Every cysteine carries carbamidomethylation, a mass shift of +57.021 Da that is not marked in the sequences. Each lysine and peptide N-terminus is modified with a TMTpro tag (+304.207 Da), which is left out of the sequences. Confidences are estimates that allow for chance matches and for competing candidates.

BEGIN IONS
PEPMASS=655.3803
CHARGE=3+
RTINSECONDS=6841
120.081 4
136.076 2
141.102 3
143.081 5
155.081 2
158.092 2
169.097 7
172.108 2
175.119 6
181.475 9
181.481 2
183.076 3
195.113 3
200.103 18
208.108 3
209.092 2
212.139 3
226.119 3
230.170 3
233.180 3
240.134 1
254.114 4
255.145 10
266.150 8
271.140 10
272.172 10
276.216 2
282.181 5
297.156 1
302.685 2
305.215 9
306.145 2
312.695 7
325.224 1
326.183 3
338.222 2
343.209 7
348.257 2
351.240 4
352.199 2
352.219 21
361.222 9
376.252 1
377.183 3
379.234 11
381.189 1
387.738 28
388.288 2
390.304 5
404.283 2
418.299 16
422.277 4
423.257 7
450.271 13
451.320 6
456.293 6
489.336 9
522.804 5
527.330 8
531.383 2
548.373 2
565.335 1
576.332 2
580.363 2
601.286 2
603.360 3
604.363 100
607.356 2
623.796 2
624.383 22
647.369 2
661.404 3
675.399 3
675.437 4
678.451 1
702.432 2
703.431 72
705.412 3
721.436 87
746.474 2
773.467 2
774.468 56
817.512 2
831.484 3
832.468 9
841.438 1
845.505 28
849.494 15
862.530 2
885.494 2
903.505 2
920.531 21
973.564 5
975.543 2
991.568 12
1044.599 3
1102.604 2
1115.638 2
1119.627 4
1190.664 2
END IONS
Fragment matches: 175.119 is y1, 272.172 is y2, 343.209 is y3, 172.108 is y3^2+, 456.293 is y4, 527.330 is y5, 624.383 is y6, 312.695 is y6^2+, 721.436 is y7, 361.222 is y7^2+, 849.494 is y8, 920.531 is y9, 991.568 is y10, 1119.627 is y11, 1190.664 is y12, 418.299 is b1, 489.336 is b2, 604.363 is b3, 703.431 is b4, 774.468 is b5, 845.505 is b6, 973.564 is b7, 1044.599 is b8, 1115.638 is b9, 158.092 is y1-NH3, 255.145 is y2-NH3, 326.183 is y3-NH3, 607.356 is y6-NH3, 832.468 is y8-NH3, 903.505 is y9-NH3, 1102.604 is y11-NH3, 390.304 is a1, 675.437 is a4, 746.474 is a5, 817.512 is a6, 141.102 is int. PA-CO, 143.081 is int. AA, 169.097 is int. PA, 195.113 is int. PP, 200.103 is int. AQ, 226.119 is int. QP, 266.150 is int. PPA, 271.140 is int. AAQ, 282.181 is int. PAL, 297.156 is int. AQP, 379.234 is int. PPAL, 450.271 is int. PPALA, 305.215 is intact tag
Interpretation: LADVAAQAAQPPALAPR
Match confidence: near certain
Molecular formula: C81[13C]7H147N23[15N]2O25
Theoretical neutral mass: 1963.1175 Da
Mass error: +0.8 ppm
Intensity explained: 78%
Neutral mass: 1963.119 Da
Residues whose order the peaks leave open: none

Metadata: The study's record names Homo sapiens and Mus musculus. Sample details: run type: fraction series; material: hippocampus; tmt channels: wild type and Crbn knockout mice (4 each); fraction: 14. Protein digestion was performed with trypsin. Mass spectrometer Orbitrap Eclipse, fragmentation HCD.